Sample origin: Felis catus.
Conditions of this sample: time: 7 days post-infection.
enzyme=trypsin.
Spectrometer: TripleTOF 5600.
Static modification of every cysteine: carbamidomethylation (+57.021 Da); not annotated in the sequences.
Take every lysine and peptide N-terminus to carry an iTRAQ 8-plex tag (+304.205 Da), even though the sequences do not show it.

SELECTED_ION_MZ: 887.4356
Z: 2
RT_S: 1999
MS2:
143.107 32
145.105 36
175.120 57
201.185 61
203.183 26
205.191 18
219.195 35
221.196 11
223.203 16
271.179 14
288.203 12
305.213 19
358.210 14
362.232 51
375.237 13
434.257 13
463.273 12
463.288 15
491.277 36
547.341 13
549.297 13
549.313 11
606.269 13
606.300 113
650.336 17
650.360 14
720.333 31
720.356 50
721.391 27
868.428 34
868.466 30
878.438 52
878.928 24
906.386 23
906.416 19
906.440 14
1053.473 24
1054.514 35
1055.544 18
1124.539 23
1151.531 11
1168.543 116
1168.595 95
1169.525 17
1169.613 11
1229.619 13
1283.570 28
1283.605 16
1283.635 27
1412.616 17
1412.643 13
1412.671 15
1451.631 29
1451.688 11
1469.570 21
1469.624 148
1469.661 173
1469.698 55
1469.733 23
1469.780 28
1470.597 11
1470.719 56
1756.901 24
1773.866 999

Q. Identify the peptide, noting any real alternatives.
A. GEDNWFATSSSLR (almost certain)

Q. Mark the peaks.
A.
- y1+, 175.120
- y2+, 288.203
- y3+, 375.237
- y5+, 549.297
- y6+, 650.336
- y7+, 721.391
- y8+, 868.466
- y9+, 1054.514
- y10+, 1168.595
- y11+, 1283.605
- y12+, 1412.643
- b1+, 362.232
- b2+, 491.277
- b3+, 606.300
- b4+, 720.356
- b5+, 906.416
- b7+, 1124.539
- y2-NH3+, 271.179
- y3-NH3+, 358.210
- y10-NH3+, 1151.531
- b11-NH3+, 1469.661
- a2+, 463.288
- parent-H2O++, 878.438
- parent-NH3++, 878.928
- parent+, 1773.866
- cleaved tag, 305.213

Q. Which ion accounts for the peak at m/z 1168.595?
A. Ion: y10+. m/z: 1168.595. Corresponds to the last 10 residues (NWFATSSSLR), charge 1+.

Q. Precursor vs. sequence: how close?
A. Using the theoretical m/z of 887.4391, one obtains an error of -3.9 ppm.

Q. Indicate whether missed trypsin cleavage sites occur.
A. It has none.

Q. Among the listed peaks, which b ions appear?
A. b1, b2, b3, b4, b5 and b7.